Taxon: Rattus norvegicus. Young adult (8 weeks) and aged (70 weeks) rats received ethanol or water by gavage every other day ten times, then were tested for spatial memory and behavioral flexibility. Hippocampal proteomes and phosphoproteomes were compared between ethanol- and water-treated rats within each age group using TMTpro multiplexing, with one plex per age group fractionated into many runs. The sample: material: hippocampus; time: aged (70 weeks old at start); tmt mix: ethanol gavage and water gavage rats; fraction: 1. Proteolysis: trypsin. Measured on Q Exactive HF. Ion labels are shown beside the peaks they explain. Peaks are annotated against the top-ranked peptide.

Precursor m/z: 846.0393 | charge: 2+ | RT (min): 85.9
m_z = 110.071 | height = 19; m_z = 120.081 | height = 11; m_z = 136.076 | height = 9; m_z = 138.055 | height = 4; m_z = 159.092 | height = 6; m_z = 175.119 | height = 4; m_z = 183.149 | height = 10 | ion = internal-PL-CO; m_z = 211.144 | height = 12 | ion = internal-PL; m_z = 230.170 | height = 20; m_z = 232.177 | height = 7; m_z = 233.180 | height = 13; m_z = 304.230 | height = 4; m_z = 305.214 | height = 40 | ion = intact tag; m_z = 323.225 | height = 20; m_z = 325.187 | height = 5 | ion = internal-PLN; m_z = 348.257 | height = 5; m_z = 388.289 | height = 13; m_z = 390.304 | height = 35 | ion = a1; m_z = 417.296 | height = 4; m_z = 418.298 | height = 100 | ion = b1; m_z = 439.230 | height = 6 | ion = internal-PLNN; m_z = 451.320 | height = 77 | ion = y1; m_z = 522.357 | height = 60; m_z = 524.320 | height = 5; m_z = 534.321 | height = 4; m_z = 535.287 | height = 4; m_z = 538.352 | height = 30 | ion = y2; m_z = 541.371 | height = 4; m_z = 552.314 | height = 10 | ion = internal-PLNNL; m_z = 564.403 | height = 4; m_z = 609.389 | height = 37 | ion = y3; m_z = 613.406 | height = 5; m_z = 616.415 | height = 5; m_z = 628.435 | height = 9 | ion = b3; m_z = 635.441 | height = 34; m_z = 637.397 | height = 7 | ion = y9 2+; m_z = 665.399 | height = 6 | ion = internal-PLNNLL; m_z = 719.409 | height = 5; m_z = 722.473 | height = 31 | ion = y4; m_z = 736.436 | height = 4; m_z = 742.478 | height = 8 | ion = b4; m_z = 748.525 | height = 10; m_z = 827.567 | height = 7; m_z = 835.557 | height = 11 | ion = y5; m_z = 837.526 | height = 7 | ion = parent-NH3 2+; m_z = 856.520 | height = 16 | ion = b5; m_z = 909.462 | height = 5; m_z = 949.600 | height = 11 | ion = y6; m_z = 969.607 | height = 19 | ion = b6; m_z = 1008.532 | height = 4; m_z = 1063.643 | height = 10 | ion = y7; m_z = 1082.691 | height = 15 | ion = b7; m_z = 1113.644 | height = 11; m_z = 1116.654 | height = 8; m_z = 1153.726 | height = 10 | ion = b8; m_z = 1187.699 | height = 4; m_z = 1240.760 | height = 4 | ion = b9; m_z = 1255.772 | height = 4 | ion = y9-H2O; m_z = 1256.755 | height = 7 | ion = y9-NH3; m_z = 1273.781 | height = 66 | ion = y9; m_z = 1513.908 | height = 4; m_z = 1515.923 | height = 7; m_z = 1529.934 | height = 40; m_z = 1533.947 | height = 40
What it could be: {"[TMTpro]-LPLNNLLASK[TMTpro]": "99%"}
Chemical formula: C65[13C]14H137N15[15N]4O20
Monoisotopic mass: 1690.0638 Da
Share of listed intensity explained: 59%
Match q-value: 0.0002
Observed mass: 1690.064 Da
Stretches of unproven order: P2-L3